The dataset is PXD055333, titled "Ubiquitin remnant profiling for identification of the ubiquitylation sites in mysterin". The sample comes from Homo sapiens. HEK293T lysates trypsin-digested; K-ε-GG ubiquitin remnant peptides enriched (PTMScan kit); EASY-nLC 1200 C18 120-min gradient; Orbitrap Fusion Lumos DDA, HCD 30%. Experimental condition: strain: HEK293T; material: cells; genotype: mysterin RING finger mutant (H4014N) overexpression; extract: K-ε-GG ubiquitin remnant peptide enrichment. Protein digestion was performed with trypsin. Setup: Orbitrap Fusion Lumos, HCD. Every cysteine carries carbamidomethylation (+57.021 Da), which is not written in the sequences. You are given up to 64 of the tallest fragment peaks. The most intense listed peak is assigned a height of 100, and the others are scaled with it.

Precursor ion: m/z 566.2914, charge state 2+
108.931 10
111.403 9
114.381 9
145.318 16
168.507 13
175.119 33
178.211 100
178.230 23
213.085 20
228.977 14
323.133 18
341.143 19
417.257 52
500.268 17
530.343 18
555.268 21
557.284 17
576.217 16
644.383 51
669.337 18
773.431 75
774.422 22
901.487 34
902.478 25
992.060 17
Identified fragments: y1 at 175.119; y2 at 417.257; y3 at 530.343; y4 at 644.383; y5 at 773.431; y6 at 901.487; b2-H2O at 213.085; b3-H2O at 341.143; p-H2O 2+ at 557.284
Match: ETQENIK[GG]R (very strong, 99%)
Modified residues: a diglycine remnant of ubiquitin on K7
Monoisotopic mass: 1130.5680 Da
Explained intensity: 48%
Backbone bonds with an ion: 6 of 7
Residues the ladder does not order: E1-T2